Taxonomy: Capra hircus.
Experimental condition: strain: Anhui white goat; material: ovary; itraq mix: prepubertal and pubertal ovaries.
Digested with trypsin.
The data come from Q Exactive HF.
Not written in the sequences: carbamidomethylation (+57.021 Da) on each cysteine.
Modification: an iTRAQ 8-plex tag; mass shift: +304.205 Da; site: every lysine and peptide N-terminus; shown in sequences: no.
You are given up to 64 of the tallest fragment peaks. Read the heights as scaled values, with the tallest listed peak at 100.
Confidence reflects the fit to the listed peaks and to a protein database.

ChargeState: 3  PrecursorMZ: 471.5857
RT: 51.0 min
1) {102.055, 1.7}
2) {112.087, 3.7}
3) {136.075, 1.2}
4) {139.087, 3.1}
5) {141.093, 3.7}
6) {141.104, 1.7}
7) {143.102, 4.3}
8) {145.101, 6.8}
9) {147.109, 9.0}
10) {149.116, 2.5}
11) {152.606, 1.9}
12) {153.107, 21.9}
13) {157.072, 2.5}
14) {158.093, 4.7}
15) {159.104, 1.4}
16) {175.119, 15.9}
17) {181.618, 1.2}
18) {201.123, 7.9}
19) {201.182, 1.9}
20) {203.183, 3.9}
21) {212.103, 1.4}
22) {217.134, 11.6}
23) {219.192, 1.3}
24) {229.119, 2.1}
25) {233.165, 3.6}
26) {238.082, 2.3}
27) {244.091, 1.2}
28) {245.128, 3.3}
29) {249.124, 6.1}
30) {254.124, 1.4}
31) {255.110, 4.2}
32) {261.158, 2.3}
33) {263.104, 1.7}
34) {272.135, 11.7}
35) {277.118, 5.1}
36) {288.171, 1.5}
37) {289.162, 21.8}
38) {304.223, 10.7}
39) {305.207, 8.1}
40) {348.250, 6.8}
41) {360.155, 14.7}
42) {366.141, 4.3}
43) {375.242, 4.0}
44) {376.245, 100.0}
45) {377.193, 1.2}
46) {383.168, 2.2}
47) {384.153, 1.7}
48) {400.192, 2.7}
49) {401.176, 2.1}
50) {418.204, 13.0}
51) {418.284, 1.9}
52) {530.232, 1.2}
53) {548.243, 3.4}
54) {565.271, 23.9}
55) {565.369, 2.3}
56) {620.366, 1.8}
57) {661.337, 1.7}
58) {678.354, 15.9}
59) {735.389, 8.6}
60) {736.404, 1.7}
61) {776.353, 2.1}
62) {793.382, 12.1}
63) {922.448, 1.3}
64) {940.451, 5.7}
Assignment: APFDLFENR - secure
Modifications: only the fixed ones
Formula: C58[13C]7H97N16[15N]O18
Calculated monoisotopic mass: 1411.7403 Da
Precursor mass error: -3.5 ppm
Matched intensity: 73%
Backbone bonds with an ion: 8 of 8
Annotation: immonium E = 102.055; immonium R-NH3 = 112.087; y1-NH3 = 158.093; y1 = 175.119; int(DL-CO) = 201.123; int(PF-CO) = 217.134; int(DL) = 229.119; int(LF-CO) = 233.165; int(EN) = 244.091; int(PF) = 245.128; int(FE-CO) = 249.124; int(LF) = 261.158; int(FD) = 263.104; y2-NH3 = 272.135; int(FE) = 277.118; y2 = 289.162; a1 = 348.250; int(PFD) = 360.155; b1 = 376.245; y3-H2O = 400.192; y3-NH3 = 401.176; y3 = 418.204; y4-NH3 = 548.243; y4 = 565.271; b3 = 620.366; y5-NH3 = 661.337; y5 = 678.354; b4 = 735.389; y6-NH3 = 776.353; y6 = 793.382; y7-H2O = 922.448; y7 = 940.451